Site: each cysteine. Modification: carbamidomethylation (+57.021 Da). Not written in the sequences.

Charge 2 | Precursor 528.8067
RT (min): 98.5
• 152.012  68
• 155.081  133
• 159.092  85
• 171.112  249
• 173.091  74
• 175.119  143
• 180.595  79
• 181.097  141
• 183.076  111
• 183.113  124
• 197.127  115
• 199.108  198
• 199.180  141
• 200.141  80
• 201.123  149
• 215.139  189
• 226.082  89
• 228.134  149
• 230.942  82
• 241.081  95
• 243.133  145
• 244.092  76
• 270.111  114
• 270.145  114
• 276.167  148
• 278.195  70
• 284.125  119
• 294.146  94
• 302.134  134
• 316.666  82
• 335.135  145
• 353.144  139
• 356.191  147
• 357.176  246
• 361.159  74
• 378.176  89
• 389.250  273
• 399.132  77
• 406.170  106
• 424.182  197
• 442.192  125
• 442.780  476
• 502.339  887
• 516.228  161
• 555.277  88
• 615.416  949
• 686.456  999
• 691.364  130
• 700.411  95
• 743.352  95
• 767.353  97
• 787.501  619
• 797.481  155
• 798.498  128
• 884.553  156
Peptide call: N[Deamidated]GPTAIILTR [almost certain]
Modified residues: deamidation on N1 | Monoisotopic mass: 1055.5975 Da | Mass error: +1.3 ppm | Explained intensity: 64% | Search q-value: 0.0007 | Protein: Transketolase (tkt, O67642) | Protein's organism: Aquifex aeolicus | Measured neutral mass: 1055.599 Da | Order not shown by the fragments: N1-G2
Interpreted peaks: 155.081 [int. GP]; 171.112 [int. PT-CO]; 173.091 [int. TA]; 175.119 [y1]; 181.097 [int. PT-H2O]; 197.127 [int. LT-H2O]; 199.108 [int. PT]; 215.139 [int. LT]; 270.111 [b3]; 270.145 [int. PTA]; 276.167 [y2]; 353.144 [b4-H2O]; 389.250 [y3]; 424.182 [b5-H2O]; 442.192 [b5]; 442.780 [y8++]; 502.339 [y4]; 555.277 [b6]; 615.416 [y5]; 686.456 [y6]; 787.501 [y7]; 884.553 [y8]

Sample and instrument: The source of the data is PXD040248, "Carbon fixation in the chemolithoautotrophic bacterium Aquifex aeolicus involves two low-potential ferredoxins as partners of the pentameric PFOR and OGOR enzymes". The biological source of the sample is Aquifex aeolicus. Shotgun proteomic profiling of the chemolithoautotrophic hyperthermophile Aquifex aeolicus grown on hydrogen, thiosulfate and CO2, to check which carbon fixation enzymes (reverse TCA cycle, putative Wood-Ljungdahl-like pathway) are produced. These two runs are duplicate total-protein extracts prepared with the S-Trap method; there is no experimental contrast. The sample: strain: VF5; material: cells; medium: SME mineral medium with H2/CO2 and thiosulfate; time: late exponential phase; extract: soluble fraction. Protease: trypsin. Acquisition details: instrument Q Exactive, fragmentation HCD.